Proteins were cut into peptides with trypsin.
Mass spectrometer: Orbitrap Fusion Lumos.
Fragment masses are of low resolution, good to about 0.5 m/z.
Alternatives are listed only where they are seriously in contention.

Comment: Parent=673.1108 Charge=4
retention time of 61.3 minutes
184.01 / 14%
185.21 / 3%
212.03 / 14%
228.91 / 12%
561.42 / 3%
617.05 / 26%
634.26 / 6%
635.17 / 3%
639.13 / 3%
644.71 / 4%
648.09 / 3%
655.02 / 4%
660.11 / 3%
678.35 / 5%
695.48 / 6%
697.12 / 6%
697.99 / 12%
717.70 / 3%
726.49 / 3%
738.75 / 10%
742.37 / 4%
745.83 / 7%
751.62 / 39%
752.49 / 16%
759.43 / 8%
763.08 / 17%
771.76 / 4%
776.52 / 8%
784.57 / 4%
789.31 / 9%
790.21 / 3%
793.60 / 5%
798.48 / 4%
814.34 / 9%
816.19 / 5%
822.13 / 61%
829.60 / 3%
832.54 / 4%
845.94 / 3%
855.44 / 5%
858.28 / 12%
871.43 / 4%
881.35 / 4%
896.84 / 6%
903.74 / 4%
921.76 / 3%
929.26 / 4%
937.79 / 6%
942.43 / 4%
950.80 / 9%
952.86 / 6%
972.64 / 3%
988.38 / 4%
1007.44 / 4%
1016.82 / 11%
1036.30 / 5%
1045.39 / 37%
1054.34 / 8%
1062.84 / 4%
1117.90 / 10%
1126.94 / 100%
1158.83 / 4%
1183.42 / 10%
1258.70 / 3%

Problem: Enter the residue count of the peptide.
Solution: Number of residues: 24.

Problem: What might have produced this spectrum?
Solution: VQPIYGGTNEIMKELIARDIVSDK
Posterior probability: 99%

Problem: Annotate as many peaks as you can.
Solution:
| m/z | ion |
|---|---|
| 561.42 | y5+ |
| 832.54 | y7+ |
| 1258.70 | y11+ |
| 759.43 | y13++ |
| 937.79 | y16++ |
| 1045.39 | y19++ |
| 1126.94 | y20++ |
| 751.62 | y20+++ |
| 1183.42 | y21++ |
| 789.31 | y21+++ |
| 814.34 | y7-H2O+ |
| 858.28 | y23-H2O+++ |
| 798.48 | b8-H2O+ |
| 1016.82 | y18++ or y9+ |
| 1117.90 | y20-H2O++ or y20-NH3++ |

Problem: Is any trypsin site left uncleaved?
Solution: The number of missed sites is 2: after K13 and R18.

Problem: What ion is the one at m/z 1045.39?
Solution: That's y19++ at m/z 1045.39, in other words the last 19 residues (GGTNEIMKELIARDIVSDK), charge 2+.

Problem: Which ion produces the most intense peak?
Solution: The annotation at m/z 1126.94 is y20++, which stands for the last 20 residues (YGGTNEIMKELIARDIVSDK), charge 2+.

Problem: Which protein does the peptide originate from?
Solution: Long-chain specific acyl-CoA dehydrogenase, mitochondrial (ACADL, A0ABM5ELA1), residues 407 to 430.